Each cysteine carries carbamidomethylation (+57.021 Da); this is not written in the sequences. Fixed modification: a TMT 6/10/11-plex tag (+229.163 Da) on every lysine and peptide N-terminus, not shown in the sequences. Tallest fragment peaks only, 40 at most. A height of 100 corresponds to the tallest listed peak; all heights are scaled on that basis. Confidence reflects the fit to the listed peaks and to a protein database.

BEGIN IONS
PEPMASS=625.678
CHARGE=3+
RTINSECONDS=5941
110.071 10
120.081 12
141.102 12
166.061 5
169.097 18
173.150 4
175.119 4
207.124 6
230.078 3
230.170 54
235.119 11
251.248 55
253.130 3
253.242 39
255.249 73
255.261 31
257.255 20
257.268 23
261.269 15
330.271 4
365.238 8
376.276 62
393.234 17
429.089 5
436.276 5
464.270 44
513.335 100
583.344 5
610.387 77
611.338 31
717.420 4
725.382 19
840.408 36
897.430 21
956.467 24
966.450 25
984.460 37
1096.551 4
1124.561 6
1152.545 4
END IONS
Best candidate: YAFNDGSPALPHK [almost certain]
Theoretical neutral mass: 1874.0092 Da | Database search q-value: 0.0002 | Measured neutral mass: 1874.012 Da
Marked peaks: imm H at 110.071, imm F at 120.081, internal-PA-CO at 141.102, internal-PA at 169.097, internal-PH-CO at 207.124, internal-ND at 230.078, cleaved tag at 230.170, internal-PH at 235.119, a1 at 365.238, y1 at 376.276, b1 at 393.234, a2 at 436.276, b2 at 464.270, y2 at 513.335, a3 at 583.344, y3 at 610.387, b3 at 611.338, b4 at 725.382, b5 at 840.408, b6 at 897.430, a7 at 956.467, b7-H2O at 966.450, b7 at 984.460, a9 at 1124.561, b9 at 1152.545

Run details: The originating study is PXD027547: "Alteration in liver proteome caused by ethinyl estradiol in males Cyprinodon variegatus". The biological material was derived from Cyprinodon variegatus. Experimental condition: run type: fraction series; material: liver; sex: male; TMT mix: 5 ethinyl estradiol 100 ng/L pools and 5 solvent control (DMSO) pools; time: 7 days exposure. The protease used was trypsin. For these measurements the instrument was LTQ Orbitrap Elite.